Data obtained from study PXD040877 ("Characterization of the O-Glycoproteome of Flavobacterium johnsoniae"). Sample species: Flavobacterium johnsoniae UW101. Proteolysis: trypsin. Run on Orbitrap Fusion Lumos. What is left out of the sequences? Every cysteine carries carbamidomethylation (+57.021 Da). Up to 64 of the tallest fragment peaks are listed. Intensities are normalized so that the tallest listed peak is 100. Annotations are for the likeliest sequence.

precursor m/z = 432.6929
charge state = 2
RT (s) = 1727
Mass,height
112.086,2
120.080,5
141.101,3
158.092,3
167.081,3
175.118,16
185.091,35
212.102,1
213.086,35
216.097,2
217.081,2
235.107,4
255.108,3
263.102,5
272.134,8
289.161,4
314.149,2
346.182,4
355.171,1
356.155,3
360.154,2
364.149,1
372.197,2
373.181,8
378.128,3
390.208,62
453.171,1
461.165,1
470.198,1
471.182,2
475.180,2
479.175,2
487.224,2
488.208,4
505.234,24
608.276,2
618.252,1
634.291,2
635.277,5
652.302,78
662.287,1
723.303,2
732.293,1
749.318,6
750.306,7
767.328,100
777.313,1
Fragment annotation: 175.118 = y1, 289.161 = y2, 390.208 = y3, 505.234 = y4, 652.302 = y5, 767.328 = y6, 213.086 = b2, 360.154 = b3, 475.180 = b4, 158.092 = y1-NH3, 272.134 = y2-NH3, 372.197 = y3-H2O, 373.181 = y3-NH3, 487.224 = y4-H2O, 488.208 = y4-NH3, 634.291 = y5-H2O, 635.277 = y5-NH3, 749.318 = y6-H2O, 750.306 = y6-NH3, 185.091 = a2, 216.097 = int(TN), 217.081 = int(DT), 235.107 = int(DF-CO), 263.102 = int(DF), 364.149 = int(FDT), 378.128 = int(DFD), 479.175 = int(DFDT), 112.086 = immonium R-NH3, 120.080 = immonium F
Peptide: PDFDTNR - 0.99
PTMs: none | Calculated mass: 863.3773 Da | Cleavages seen: 6 of 6 | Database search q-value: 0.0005 | From protein: Ribose-phosphate pyrophosphokinase (Fjoh_0755, A5FLY3) | Position in protein: 36-42 | Taxon: Flavobacterium johnsoniae | Measured neutral mass: 863.371 Da | Specificity: one end was not made by the enzyme